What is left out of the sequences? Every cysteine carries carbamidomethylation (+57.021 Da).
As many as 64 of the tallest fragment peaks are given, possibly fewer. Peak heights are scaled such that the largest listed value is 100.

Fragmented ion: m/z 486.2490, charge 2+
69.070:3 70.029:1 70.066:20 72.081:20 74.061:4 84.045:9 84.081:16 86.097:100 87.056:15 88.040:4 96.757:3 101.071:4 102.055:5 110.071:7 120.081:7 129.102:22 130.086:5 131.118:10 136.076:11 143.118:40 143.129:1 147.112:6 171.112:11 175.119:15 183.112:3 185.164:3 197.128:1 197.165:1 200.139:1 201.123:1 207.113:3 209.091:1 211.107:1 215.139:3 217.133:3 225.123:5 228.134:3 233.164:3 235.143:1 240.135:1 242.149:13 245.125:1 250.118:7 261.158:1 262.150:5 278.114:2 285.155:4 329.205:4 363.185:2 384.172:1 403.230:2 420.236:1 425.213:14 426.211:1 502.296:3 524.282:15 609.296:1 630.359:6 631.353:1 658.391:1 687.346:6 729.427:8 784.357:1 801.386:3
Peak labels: {"86.097": "imm L/I", "143.118": "a2+", "72.081": "imm V", "524.282": "y4+", "87.056": "imm N", "175.119": "y1+", "425.213": "y3+", "136.076": "imm Y", "171.112": "b2+", "250.118": "int NY-CO", "687.346": "y5+", "262.150": "y2+", "285.155": "b3+", "801.386": "y6+", "228.134": "int LN", "278.114": "int NY", "245.125": "y2-NH3+", "784.357": "y6-NH3+", "200.139": "int LN-CO"}
Interpretation: GLNYVYSR (confidence 0.99)
Modifications: none
Formula: C44H66N12O13
Theoretical neutral mass: 970.4872 Da
Share of listed intensity explained: 57%
Bonds covered: 6 of 7
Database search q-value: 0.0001
Protein match: cystathionine gamma-lyase (TRIADDRAFT_64137, B3S3V3)
Residues: 50-57
Likely interfering peptide: IQVQVVER [z=2] - b2+ 242.149, y3+ 403.230, y4+ 502.296, y5+ 630.359, y6+ 729.427

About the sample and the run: In terms of species, the sample is from Trichoplax sp. H2. The sample: material: whole animals. Protein digestion was performed with trypsin. Acquisition: HCD on Q Exactive.